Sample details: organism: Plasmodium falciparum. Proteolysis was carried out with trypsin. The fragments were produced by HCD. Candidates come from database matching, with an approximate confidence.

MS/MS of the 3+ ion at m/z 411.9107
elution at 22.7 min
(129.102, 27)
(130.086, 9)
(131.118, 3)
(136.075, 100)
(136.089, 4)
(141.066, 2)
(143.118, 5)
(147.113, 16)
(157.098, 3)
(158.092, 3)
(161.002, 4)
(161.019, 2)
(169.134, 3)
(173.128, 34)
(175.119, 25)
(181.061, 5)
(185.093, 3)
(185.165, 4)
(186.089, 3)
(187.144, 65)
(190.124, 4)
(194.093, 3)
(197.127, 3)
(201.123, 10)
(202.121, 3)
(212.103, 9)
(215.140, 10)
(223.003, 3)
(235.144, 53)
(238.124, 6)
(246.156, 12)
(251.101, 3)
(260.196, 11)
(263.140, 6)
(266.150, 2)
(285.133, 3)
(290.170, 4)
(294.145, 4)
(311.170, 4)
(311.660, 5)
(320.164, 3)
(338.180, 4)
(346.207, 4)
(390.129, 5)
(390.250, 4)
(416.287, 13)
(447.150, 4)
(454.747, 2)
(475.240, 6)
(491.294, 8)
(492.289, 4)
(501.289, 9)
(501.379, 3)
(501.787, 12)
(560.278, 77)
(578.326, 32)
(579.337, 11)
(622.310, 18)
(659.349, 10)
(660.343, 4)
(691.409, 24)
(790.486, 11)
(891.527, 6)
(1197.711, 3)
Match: TLQTVLSTSKR (99%)
Modifications: none; Precursor error: +1.1 ppm; Bonds covered: 8 of 10; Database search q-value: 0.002; Precursor neutral mass: 1232.710 Da
Fragment ions: {"158.092": "y1-17", "175.119": "y1", "187.144": "a2", "197.127": "b2-18", "215.140": "b2", "346.207": "y6^2", "390.250": "y3", "491.294": "y4", "501.289": "y9-18^2", "501.787": "y9-17^2", "578.326": "y5", "691.409": "y6", "790.486": "y7", "891.527": "y8"}